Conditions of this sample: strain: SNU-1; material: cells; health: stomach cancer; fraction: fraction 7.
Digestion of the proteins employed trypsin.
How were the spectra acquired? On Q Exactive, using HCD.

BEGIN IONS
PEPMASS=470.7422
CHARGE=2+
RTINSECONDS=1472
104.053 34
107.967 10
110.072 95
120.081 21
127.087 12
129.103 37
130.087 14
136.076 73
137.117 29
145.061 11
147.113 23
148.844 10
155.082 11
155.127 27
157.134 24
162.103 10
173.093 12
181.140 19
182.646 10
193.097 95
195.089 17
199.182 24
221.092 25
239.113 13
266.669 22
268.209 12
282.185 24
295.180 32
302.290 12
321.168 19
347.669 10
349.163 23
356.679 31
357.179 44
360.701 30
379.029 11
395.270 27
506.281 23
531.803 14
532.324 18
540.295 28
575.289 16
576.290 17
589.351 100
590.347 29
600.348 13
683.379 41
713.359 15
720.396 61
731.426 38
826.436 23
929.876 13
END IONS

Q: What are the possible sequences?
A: GYMGHLTR[Label:13C(6)]
Match probability: 99%

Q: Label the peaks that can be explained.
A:
181.140: y1
282.185: y2
395.270: y3
532.324: y4
266.669: y4²⁺
589.351: y5
295.180: y5²⁺
720.396: y6
360.701: y6²⁺
221.092: b2
193.097: a2
195.089: internal GH
104.053: imm(M)
110.072: imm(H)
136.076: imm(Y)

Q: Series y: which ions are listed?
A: y1, y2, y3, y4, y5 and y6.

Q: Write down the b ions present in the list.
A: b2.

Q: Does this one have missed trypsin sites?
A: There are none.

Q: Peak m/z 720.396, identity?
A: Assignment for m/z 720.396: y6, i.e. the last 6 residues (MGHLTR), charge 1+.